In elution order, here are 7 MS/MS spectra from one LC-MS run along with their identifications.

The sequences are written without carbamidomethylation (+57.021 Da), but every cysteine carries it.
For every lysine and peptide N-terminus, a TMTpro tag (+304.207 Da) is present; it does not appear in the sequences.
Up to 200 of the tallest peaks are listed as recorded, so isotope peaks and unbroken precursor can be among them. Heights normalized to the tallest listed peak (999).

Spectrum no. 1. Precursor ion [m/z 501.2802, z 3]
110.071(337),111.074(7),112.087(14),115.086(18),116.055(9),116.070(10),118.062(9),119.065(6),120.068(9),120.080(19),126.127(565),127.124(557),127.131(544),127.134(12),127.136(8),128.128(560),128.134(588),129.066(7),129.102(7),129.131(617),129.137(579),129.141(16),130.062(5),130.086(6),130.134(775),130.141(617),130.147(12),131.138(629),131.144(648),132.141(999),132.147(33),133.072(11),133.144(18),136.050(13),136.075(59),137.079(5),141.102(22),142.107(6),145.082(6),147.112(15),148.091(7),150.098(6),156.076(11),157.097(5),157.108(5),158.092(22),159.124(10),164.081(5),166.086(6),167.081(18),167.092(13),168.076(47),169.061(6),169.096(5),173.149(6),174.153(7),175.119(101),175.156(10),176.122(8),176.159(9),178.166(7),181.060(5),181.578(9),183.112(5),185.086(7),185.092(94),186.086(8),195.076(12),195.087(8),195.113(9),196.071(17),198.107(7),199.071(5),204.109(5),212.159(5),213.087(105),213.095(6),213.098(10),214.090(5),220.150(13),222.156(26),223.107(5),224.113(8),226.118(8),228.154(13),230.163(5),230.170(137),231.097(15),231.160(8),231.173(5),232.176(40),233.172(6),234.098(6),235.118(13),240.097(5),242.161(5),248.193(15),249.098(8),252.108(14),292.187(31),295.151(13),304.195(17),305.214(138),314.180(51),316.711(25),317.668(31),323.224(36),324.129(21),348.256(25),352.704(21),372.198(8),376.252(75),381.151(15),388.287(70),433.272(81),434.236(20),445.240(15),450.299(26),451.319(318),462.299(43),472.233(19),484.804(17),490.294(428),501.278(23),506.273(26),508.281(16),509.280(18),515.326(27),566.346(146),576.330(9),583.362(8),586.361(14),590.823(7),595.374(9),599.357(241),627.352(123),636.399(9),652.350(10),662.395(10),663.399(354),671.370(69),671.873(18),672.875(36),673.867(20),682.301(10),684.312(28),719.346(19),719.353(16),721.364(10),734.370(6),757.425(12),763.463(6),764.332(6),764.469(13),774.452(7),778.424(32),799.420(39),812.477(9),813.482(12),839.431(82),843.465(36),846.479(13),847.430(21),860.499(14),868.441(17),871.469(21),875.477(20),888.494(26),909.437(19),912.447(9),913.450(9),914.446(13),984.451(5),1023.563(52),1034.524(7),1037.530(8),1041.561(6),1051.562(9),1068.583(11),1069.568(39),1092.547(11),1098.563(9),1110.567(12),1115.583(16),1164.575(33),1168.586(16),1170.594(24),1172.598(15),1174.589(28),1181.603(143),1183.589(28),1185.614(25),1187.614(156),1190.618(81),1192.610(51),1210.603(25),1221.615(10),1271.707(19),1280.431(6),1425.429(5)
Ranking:
#1 AGGHPDPDK, probability 0.99
Precursor mass error: +0.4 ppm
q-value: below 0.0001
Protein: Tubulin-specific chaperone E (Tbce, Q8CIV8)
Species: Mus musculus
Order taken from the database: none
Assigned peaks:
- 110.071: imm(H)
- 111.074: imm(H) 13C
- 126.127: tag reporter
- 127.124: tag reporter
- 127.131: tag reporter
- 127.134: tag reporter
- 127.136: tag reporter
- 128.128: tag reporter
- 128.134: tag reporter
- 129.131: tag reporter
- 129.137: tag reporter
- 129.141: tag reporter
- 130.134: tag reporter
- 130.141: tag reporter
- 130.147: tag reporter
- 131.138: tag reporter
- 131.144: tag reporter
- 132.141: tag reporter
- 132.147: tag reporter
- 133.144: tag reporter
- 167.092: internal GH-CO
- 185.092: internal PD-CO
- 195.087: internal GH
- 213.087: internal PD
- 214.090: internal PD 13C
- 235.118: internal HP
- 252.108: internal GGH
- 305.214: intact tag
- 314.180: b4++
- 348.256: a1+
- 376.252: b1+
- 433.272: b2+
- 451.319: y1+
- 462.299: a3+
- 490.294: b3+
- 501.278: p+++
- 566.346: y2+
- 599.357: a4+
- 627.352: b4+
- 663.399: y3+
- 778.424: y4+
- 839.431: b6+
- 875.477: y5+

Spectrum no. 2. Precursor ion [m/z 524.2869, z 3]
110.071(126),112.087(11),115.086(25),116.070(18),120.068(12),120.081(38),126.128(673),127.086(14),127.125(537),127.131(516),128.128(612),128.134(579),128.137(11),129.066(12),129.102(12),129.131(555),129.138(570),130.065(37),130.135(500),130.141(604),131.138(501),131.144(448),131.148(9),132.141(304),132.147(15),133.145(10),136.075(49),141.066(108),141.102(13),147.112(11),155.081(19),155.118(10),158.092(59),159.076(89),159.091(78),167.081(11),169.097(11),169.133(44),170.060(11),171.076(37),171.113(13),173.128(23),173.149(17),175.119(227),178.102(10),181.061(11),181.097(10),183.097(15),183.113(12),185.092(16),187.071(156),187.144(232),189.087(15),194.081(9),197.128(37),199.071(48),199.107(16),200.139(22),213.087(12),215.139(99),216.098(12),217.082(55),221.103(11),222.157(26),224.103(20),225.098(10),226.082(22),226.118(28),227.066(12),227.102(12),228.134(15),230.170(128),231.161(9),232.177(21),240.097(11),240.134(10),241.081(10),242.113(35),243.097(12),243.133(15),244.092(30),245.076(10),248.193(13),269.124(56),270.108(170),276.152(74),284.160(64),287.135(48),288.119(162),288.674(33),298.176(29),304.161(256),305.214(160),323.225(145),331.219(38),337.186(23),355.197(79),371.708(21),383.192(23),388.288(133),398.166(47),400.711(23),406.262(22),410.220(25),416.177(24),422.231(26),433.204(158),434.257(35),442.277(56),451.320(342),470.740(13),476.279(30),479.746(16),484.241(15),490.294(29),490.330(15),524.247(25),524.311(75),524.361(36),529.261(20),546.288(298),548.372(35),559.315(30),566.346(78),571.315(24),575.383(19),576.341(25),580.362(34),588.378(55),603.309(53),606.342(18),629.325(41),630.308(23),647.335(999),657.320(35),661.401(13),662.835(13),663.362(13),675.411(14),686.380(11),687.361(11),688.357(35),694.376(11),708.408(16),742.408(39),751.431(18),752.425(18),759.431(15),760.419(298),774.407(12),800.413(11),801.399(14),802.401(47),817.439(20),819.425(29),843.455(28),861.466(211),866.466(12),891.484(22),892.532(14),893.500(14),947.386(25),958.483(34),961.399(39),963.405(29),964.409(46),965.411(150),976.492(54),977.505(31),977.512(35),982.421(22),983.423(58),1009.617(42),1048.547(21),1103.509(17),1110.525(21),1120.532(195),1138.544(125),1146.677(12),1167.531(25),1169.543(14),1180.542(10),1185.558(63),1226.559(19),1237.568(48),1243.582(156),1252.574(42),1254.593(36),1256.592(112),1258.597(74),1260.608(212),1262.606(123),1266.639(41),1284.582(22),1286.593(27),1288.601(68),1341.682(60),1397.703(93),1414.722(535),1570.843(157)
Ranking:
#1 RDENWDK, probability 0.90
Precursor mass error: -0.5 ppm
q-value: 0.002
Protein: Synapse-associated protein 1 (Syap1, Q9D5V6)
Species: Mus musculus
Order taken from the database: none
Assigned peaks:
- 112.087: imm(R-NH3)
- 126.128: tag reporter
- 127.125: tag reporter
- 127.131: tag reporter
- 128.128: tag reporter
- 128.134: tag reporter
- 128.137: tag reporter
- 129.131: tag reporter
- 129.138: tag reporter
- 130.135: tag reporter
- 130.141: tag reporter
- 131.138: tag reporter
- 131.144: tag reporter
- 131.148: tag reporter
- 132.141: tag reporter
- 132.147: tag reporter
- 133.145: tag reporter
- 159.091: imm(W)
- 231.161: b1++
- 288.674: b2++
- 305.214: intact tag
- 410.220: b4++
- 451.320: y1+
- 559.315: b2-NH3+
- 566.346: y2+
- 576.341: b2+
- 688.357: b3-NH3+
- 752.425: y3+
- 802.401: b4-NH3+
- 819.425: b4+
- 866.466: y4+
- 1103.509: b6-NH3+
- 1120.532: b6+
- 1570.843: p+

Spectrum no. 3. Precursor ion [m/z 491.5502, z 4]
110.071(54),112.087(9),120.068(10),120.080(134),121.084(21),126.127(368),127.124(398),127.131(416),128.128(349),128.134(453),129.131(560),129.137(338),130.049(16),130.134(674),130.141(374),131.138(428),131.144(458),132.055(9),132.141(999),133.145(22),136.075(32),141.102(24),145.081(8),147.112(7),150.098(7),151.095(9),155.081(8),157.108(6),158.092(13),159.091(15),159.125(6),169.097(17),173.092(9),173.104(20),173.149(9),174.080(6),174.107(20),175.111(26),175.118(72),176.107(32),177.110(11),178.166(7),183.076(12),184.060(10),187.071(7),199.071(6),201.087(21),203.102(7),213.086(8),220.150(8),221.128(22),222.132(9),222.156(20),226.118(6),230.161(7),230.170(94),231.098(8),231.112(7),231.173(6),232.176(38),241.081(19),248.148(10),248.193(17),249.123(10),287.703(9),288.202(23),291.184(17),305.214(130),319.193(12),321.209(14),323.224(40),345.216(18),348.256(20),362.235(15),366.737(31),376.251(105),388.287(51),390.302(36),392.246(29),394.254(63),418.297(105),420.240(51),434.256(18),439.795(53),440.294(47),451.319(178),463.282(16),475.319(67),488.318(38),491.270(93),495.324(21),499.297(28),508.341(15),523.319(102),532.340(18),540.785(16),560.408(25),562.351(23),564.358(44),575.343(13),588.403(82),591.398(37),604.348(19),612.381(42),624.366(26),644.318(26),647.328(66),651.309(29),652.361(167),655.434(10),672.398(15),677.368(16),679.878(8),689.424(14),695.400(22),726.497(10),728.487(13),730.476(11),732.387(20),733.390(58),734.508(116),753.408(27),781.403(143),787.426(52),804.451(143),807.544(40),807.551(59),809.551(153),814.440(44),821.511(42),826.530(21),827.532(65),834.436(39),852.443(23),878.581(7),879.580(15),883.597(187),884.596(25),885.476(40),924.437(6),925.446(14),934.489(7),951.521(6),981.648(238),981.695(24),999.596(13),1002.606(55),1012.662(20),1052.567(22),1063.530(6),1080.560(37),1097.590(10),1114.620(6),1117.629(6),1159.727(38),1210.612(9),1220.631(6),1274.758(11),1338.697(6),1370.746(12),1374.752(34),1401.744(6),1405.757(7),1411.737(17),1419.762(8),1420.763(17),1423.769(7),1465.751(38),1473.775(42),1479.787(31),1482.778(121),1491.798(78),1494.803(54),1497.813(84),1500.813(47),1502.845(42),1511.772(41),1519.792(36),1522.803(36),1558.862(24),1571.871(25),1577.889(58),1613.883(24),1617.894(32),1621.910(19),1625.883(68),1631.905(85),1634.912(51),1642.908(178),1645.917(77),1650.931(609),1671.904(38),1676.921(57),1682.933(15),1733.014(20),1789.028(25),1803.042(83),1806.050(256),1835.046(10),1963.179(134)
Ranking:
#1 LRDDFEKK, probability 0.90
Precursor mass error: -0.2 ppm
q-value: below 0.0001
Protein: Thyroid hormone receptor-associated protein 3 (Thrap3, Q569Z6)
Species: Mus musculus
Order taken from the database: none
Assigned peaks:
- 112.087: imm(R-NH3)
- 120.080: imm(F)
- 121.084: imm(F) 13C
- 126.127: tag reporter
- 127.124: tag reporter
- 127.131: tag reporter
- 128.128: tag reporter
- 128.134: tag reporter
- 129.131: tag reporter
- 129.137: tag reporter
- 130.134: tag reporter
- 130.141: tag reporter
- 131.138: tag reporter
- 131.144: tag reporter
- 132.141: tag reporter
- 133.145: tag reporter
- 287.703: b2++
- 305.214: intact tag
- 345.216: b3++
- 390.302: a1+
- 418.297: b1+
- 451.319: y1+
- 540.785: b6++
- 672.398: b3-NH3+
- 689.424: b3+
- 695.400: y6++
- 787.426: b4-NH3+
- 804.451: b4+
- 934.489: b5-NH3+
- 951.521: b5+
- 1012.662: y3+
- 1052.567: a6+
- 1063.530: b6-NH3+
- 1080.560: b6+
- 1159.727: y4+
- 1274.758: y5+
- 1963.179: p+

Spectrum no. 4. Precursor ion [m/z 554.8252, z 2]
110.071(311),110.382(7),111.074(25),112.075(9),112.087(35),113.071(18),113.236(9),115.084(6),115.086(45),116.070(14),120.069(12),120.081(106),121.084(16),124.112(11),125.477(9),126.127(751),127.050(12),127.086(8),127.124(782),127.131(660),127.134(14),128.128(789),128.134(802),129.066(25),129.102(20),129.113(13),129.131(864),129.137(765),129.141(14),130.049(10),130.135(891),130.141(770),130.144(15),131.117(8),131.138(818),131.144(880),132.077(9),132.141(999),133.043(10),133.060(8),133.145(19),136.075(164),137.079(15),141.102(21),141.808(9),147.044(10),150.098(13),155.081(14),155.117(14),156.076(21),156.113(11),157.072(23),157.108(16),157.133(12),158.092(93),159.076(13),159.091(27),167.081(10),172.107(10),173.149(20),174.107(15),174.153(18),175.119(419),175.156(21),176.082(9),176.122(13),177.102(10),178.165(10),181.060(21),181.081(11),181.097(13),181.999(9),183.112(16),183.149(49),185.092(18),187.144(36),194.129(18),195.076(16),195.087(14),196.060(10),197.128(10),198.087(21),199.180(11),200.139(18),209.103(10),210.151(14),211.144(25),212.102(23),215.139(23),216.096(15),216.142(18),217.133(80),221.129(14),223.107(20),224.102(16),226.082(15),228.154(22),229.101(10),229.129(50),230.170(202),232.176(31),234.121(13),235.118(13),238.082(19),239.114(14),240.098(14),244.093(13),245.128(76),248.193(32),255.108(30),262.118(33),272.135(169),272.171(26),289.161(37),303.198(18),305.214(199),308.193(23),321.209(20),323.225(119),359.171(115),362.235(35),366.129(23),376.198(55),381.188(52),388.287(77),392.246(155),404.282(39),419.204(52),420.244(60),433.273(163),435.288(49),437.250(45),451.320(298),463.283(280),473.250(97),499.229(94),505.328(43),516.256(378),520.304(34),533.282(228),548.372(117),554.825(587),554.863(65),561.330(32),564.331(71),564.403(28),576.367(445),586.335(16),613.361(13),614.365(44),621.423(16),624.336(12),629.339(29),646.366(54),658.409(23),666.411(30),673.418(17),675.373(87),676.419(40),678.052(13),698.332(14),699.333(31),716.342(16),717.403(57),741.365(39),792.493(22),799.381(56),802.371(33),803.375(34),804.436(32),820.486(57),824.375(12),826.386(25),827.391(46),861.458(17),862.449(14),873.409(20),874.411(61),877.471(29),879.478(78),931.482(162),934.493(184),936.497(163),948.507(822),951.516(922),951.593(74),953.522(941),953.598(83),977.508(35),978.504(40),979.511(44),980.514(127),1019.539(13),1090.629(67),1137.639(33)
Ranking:
#1 SALPFNR, probability 0.99
Precursor mass error: -0.3 ppm
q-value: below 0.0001
Protein: LIM domain only 7 (Lmo7, A0AAQ4VMW3)
Species: Mus musculus
Order taken from the database: none
Assigned peaks:
- 112.087: imm(R-NH3)
- 120.081: imm(F)
- 121.084: imm(F) 13C
- 126.127: tag reporter
- 127.124: tag reporter
- 127.131: tag reporter
- 127.134: tag reporter
- 128.128: tag reporter
- 128.134: tag reporter
- 129.113: imm(R)
- 129.131: tag reporter
- 129.137: tag reporter
- 129.141: tag reporter
- 130.135: tag reporter
- 130.141: tag reporter
- 130.144: tag reporter
- 131.138: tag reporter
- 131.144: tag reporter
- 132.141: tag reporter
- 133.145: tag reporter
- 157.108: y1-H2O+
- 158.092: y1-NH3+
- 175.119: y1+
- 176.122: y1+ 13C
- 272.135: y2-NH3+
- 289.161: y2+
- 305.214: intact tag
- 359.171: internal PFN
- 392.246: b1+
- 419.204: y3-NH3+
- 435.288: a2+
- 463.283: b2+
- 516.256: y4-NH3+
- 533.282: y4+
- 548.372: a3+
- 554.825: p++
- 576.367: b3+
- 629.339: y5-NH3+
- 646.366: y5+
- 673.418: b4+
- 717.403: y6+
- 792.493: a5+
- 820.486: b5+

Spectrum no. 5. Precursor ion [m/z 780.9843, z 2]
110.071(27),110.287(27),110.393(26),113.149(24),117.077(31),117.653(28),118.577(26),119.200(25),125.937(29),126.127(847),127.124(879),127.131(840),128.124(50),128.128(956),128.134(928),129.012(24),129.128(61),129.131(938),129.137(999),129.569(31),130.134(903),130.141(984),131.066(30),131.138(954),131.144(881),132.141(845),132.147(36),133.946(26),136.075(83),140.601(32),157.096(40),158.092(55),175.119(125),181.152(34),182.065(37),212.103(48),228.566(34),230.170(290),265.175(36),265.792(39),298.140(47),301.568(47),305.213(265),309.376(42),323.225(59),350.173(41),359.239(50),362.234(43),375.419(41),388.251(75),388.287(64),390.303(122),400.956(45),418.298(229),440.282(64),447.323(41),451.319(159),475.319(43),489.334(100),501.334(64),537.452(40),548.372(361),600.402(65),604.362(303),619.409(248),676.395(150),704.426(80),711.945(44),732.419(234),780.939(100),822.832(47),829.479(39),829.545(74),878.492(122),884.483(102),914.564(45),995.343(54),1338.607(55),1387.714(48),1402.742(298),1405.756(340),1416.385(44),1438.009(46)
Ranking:
#1 LADQPLAPK, probability 0.99
Precursor mass error: +0.5 ppm
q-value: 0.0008
Protein: Ubiquitin-like protein 7 (Ubl7, Q91W67)
Species: Mus musculus
Order taken from the database: none
Assigned peaks:
- 126.127: tag reporter
- 127.124: tag reporter
- 127.131: tag reporter
- 128.124: tag reporter
- 128.128: tag reporter
- 128.134: tag reporter
- 129.128: tag reporter
- 129.131: tag reporter
- 129.137: tag reporter
- 130.134: tag reporter
- 130.141: tag reporter
- 131.138: tag reporter
- 131.144: tag reporter
- 132.141: tag reporter
- 132.147: tag reporter
- 305.213: intact tag
- 390.303: a1+
- 418.298: b1+
- 451.319: y1+
- 489.334: b2+
- 548.372: y2+
- 604.362: b3+
- 619.409: y3+
- 704.426: a4+
- 732.419: b4+
- 829.479: b5+
- 829.545: y5+

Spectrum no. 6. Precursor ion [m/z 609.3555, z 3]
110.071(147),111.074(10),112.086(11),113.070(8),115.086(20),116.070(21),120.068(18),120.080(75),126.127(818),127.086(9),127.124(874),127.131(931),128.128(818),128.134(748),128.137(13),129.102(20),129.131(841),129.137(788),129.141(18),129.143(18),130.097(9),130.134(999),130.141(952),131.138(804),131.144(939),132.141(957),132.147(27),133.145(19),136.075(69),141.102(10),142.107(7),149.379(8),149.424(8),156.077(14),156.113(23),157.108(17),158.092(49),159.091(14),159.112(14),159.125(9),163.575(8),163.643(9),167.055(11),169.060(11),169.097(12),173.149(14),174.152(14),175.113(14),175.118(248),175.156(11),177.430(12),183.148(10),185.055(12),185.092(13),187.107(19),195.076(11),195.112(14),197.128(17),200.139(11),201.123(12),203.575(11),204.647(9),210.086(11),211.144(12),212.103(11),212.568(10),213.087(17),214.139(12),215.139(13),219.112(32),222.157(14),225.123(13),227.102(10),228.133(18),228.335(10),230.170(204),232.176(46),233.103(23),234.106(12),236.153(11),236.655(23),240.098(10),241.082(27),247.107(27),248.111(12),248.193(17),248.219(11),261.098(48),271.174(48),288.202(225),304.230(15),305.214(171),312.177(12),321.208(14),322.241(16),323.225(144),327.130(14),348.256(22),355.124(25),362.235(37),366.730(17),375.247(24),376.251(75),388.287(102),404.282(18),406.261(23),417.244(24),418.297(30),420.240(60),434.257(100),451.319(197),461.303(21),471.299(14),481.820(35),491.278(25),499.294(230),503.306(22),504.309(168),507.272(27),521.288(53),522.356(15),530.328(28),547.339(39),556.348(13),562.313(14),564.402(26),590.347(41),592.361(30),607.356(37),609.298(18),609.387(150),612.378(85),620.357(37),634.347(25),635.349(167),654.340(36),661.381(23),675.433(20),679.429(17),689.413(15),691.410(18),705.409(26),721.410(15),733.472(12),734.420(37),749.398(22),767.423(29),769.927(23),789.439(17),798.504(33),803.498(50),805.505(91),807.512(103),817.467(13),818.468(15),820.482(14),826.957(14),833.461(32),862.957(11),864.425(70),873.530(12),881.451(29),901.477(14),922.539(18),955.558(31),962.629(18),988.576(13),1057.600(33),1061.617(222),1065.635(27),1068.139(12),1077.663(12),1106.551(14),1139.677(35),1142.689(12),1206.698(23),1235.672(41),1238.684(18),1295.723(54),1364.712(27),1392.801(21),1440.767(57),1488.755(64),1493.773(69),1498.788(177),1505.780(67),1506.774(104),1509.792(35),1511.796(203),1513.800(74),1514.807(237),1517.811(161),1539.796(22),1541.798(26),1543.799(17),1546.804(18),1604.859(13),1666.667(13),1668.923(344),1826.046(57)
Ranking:
#1 ESVEDKLELR, probability 0.99
Precursor mass error: +0.2 ppm
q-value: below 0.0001
Protein: THO complex subunit 7 homolog (Thoc7, Q7TMY4)
Species: Mus musculus
Order taken from the database: none
Assigned peaks:
- 112.086: imm(R-NH3)
- 126.127: tag reporter
- 127.124: tag reporter
- 127.131: tag reporter
- 128.128: tag reporter
- 128.134: tag reporter
- 128.137: tag reporter
- 129.131: tag reporter
- 129.137: tag reporter
- 129.141: tag reporter
- 129.143: tag reporter
- 130.134: tag reporter
- 130.141: tag reporter
- 131.138: tag reporter
- 131.144: tag reporter
- 132.141: tag reporter
- 132.147: tag reporter
- 133.145: tag reporter
- 157.108: y1-H2O+
- 158.092: y1-NH3+
- 175.118: y1+
- 271.174: y2-NH3+
- 288.202: y2+
- 305.214: intact tag
- 406.261: a1+
- 417.244: y3+
- 434.257: b1+
- 481.820: y5++
- 521.288: b2+
- 530.328: y4+
- 592.361: a3+
- 620.357: b3+
- 705.409: b7++
- 749.398: b4+
- 769.927: b8++
- 817.467: b9-H2O++
- 864.425: b5+
- 962.629: y5+
- 1077.663: y6+
- 1206.698: y7+
- 1392.801: y9+
- 1826.046: p+

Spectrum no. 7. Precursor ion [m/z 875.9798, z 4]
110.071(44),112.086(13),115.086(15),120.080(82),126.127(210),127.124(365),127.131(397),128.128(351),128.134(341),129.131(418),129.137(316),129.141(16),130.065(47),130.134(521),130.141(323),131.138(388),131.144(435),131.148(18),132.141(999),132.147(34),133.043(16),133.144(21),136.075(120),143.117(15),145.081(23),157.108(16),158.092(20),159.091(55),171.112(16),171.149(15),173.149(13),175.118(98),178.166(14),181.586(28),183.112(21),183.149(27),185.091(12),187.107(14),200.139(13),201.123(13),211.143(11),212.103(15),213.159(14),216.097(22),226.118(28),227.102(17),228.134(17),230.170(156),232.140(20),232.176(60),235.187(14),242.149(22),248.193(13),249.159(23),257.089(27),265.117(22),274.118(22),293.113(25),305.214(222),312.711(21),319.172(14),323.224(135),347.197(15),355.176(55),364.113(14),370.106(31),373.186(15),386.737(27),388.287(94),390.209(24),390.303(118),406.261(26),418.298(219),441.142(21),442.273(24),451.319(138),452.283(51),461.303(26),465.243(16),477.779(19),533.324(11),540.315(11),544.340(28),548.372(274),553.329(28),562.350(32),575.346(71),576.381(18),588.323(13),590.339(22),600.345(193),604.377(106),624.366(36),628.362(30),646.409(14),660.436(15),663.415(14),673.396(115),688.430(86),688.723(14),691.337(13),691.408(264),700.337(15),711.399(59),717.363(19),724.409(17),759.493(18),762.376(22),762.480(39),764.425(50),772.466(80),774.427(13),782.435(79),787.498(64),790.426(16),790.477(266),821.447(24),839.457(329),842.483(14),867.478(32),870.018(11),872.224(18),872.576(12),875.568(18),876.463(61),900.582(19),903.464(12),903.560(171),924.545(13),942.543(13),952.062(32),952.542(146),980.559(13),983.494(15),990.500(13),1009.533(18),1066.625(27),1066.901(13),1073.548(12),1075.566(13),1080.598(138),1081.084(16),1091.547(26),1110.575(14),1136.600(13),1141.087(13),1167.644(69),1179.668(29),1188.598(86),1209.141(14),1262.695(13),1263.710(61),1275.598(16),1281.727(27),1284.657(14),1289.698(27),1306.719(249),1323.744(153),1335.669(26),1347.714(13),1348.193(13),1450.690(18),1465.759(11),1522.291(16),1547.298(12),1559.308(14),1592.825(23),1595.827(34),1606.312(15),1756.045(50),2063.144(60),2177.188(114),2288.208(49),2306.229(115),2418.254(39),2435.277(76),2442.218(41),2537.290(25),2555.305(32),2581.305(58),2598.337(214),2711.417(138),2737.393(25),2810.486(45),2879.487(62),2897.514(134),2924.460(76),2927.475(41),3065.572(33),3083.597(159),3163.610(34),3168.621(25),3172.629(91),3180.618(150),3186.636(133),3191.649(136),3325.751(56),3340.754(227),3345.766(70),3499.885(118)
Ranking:
#1 IWSVIYEENCFKPQTIQRPLASGR, probability 0.99
Precursor mass error: +0.2 ppm
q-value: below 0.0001
Protein: ERO1-like protein alpha (Ero1a, Q8R180)
Species: Mus musculus
Order taken from the database: P13-R18, P19-L20
Assigned peaks:
- 112.086: imm(R-NH3)
- 120.080: imm(F)
- 126.127: tag reporter
- 127.124: tag reporter
- 127.131: tag reporter
- 128.128: tag reporter
- 128.134: tag reporter
- 129.131: tag reporter
- 129.137: tag reporter
- 129.141: tag reporter
- 130.134: tag reporter
- 130.141: tag reporter
- 131.138: tag reporter
- 131.144: tag reporter
- 131.148: tag reporter
- 132.141: tag reporter
- 132.147: tag reporter
- 133.043: imm(C(cam))
- 133.144: tag reporter
- 136.075: imm(Y)
- 157.108: y1-H2O+
- 158.092: y1-NH3+
- 159.091: imm(W)
- 175.118: y1+
- 183.149: internal PL-CO
- 187.107: internal SV
- 211.143: internal PL
- 213.159: internal VI
- 216.097: internal ASG
- 226.118: internal PQ
- 232.140: y2+
- 242.149: internal IQ
- 265.117: internal YE-CO
- 274.118: internal WS
- 293.113: internal YE
- 305.214: intact tag
- 319.172: y3+
- 373.186: y4-NH3+
- 390.209: y4+
- 390.303: a1+
- 418.298: b1+
- 576.381: a2+
- 600.345: y6+
- 604.377: b2+
- 663.415: a3+
- 673.396: b3-H2O+
- 691.408: b3+
- 724.409: internal PQTIQR
- 762.480: a4+
- 772.466: b4-H2O+
- 790.477: b4+
- 867.478: y8-NH3+
- 870.018: y13-NH3++
- 875.568: a5+
- 903.560: b5+
- 952.062: y14++
- 980.559: y9-NH3+
- 1066.625: b6+
- 1209.141: y18-H2O++
- 1323.744: y12+
- 1756.045: y13+
- 2063.144: y15+
- 2177.188: y16+
- 2288.208: y17-H2O+
- 2306.229: y17+
- 2418.254: y18-NH3+
- 2435.277: y18+
- 2581.305: y19-NH3+
- 2598.337: y19+
- 2711.417: y20+
- 2810.486: y21+
- 2879.487: y22-H2O+
- 2897.514: y22+
- 3065.572: y23-H2O+
- 3083.597: y23+

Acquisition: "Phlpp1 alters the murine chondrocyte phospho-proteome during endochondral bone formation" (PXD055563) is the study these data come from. This sample is of Mus musculus origin. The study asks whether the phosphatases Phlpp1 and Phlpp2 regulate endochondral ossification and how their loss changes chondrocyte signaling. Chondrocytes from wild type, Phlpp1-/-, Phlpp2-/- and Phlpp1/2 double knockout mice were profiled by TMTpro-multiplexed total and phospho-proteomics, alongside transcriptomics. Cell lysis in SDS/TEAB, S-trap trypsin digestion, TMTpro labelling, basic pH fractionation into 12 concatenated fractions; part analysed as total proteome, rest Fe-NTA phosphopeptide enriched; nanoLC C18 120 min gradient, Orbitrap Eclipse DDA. Conditions of this sample: material: chondrocytes; extract: total protein (unenriched); fraction: 09. Proteins were proteolysed with trypsin.